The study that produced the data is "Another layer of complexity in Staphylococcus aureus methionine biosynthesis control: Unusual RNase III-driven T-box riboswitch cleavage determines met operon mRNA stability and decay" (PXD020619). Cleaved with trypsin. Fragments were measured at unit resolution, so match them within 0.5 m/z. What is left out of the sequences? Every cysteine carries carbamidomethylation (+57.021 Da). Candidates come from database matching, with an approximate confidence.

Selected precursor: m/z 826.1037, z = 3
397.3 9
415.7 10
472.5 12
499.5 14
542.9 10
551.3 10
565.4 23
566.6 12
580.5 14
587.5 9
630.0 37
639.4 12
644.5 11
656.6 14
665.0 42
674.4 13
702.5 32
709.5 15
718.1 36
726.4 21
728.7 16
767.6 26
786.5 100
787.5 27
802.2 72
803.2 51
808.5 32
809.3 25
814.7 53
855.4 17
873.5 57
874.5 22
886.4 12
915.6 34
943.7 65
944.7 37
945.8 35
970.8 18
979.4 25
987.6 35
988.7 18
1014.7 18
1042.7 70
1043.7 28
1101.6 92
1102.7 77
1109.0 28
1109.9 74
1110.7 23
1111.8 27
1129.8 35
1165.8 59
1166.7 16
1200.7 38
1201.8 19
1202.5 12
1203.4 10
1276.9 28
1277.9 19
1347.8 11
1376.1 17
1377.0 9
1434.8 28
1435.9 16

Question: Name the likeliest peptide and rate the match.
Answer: ARLFVDQIVSFVNNSPYEHLK
Confidence in the match: 99%
Other candidates: none found

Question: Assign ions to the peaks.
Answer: 397.3 y3, 786.5 y6, 873.5 y7, 987.6 y8, 1101.6 y9, 1200.7 y10, 1347.8 y11, 674.4 y11(2+), 1434.8 y12, 718.1 y12(2+), 767.6 y13(2+), 587.5 b5, 702.5 b6, 943.7 b8, 472.5 b8(2+), 1042.7 b9, 1129.8 b10, 565.4 b10(2+), 1276.9 b11, 1165.8 b20(2+), 1014.7 a9, 787.5 y6 13C, 874.5 y7 13C, 944.7 b8 13C, 988.7 y8 13C, 1043.7 b9 13C, 1102.7 y9 13C, 1201.8 y10 13C, 1277.9 b11 13C, 1435.9 y12 13C

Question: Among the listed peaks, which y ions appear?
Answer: y3, y6, y7, y8, y9, y10, y11, y12 and y13.

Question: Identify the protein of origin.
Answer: FMN-dependent NADPH-azoreductase (azo1, Q50H63), residues 168 to 188; the same sequence is also encoded elsewhere (other genes: 1).

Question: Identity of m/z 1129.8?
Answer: m/z 1129.8 is identified as b10, representing the first 10 residues (ARLFVDQIVS), charge 1+.